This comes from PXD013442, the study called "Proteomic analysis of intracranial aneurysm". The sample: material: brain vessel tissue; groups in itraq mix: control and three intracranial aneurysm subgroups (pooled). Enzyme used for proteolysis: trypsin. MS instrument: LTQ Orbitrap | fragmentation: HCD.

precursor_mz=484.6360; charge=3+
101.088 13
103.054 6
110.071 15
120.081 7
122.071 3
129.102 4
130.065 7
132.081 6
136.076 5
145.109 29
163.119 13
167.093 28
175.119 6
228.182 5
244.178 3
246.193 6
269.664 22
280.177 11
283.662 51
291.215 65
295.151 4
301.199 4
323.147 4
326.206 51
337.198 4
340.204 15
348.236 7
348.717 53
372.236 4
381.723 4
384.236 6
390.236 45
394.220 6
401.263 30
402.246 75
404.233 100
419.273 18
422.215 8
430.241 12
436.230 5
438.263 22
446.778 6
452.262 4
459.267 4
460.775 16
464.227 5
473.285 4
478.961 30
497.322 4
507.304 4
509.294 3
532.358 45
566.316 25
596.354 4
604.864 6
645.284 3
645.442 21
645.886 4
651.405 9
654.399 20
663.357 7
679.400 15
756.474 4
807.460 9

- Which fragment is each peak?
  y1 +K(itraq4) 291.215, y2 +Q 419.273, y3 +L 532.358, y4 +L 645.442, y8++ 604.864, b1 +(itraq4)-V 244.178, b2 +Q 372.236, b3 +H(cam) 566.316, b3++ 283.662, b4 +I 679.400, b4++ 340.204, b5 +Q 807.460, b5++ 404.233, b6++ +L 460.775, y2-H2O 401.263, y2-NH3 402.246, y5-NH3 756.474, y8-NH3++ 596.354, b6-NH3++ 452.262, a4 651.405, precursor-NH3+++ 478.961, QH(cam)-CO internal 295.151, QH(cam) internal 323.147, QH(cam)I internal 436.230, imm H 110.071, whole tag 145.109

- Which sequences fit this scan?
  (itraq4)-VQH(cam)IQLLQK(itraq4), 0.90

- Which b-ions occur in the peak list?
  b1, b2, b3, b4, b5 and b6.